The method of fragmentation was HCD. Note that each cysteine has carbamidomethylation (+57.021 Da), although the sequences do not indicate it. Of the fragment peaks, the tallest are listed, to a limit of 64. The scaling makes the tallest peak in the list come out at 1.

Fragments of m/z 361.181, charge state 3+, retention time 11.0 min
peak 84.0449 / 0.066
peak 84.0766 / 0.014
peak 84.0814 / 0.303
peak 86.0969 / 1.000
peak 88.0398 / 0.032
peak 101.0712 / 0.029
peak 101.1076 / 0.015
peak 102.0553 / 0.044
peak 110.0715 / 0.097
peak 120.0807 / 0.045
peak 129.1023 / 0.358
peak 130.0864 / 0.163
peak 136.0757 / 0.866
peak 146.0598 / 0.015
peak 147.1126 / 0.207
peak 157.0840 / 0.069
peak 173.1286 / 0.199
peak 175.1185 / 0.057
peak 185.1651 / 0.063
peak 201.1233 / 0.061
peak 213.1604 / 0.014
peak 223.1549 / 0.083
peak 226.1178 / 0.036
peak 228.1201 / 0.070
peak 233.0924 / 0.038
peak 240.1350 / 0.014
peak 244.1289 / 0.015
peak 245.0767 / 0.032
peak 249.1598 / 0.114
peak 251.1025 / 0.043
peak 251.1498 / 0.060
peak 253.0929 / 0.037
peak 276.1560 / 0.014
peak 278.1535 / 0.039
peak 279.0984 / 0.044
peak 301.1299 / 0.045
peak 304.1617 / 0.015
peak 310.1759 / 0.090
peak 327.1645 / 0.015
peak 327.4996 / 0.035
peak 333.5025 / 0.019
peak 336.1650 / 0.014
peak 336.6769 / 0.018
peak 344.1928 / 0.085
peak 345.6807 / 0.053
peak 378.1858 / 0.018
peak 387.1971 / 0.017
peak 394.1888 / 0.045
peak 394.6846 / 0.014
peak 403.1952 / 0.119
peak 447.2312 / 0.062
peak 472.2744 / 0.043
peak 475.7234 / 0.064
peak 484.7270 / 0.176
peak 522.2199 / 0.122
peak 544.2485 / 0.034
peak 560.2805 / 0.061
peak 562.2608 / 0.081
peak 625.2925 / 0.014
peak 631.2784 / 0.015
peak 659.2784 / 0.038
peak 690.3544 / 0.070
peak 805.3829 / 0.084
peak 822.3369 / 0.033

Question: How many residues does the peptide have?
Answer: Residue count: 8.

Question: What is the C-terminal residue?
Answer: Residue: lysine (K).

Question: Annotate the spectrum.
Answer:
84.0814  imm K-17
86.0969  imm L/I
88.0398  imm D
101.1076  imm K
110.0715  imm H
129.1023  y1-18
130.0864  y1-17
136.0757  imm Y
147.1126  y1
244.1289  int. DK
249.1598  a2
251.1025  int. YD-28
253.0929  int. DH
279.0984  int. YD
301.1299  int. HY
310.1759  y2
336.6769  y5-18(2+)
345.6807  y5(2+)
394.1888  y6-18(2+)
394.6846  y6-17(2+)
403.1952  y6(2+)
447.2312  y3
475.7234  y7-18(2+)
484.7270  y7(2+)
522.2199  int. YDKD
544.2485  y4-18
562.2608  y4
690.3544  y5
805.3829  y6

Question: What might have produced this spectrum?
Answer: LYDKDHYK
Confidence: firm

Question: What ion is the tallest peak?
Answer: The ion imm L/I gives the peak at m/z 86.0969; it corresponds to the immonium ion of leucine or isoleucine.

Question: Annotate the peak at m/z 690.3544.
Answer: The identity of the m/z 690.3544 peak is y5: the last 5 residues (KDHYK), charge 1+.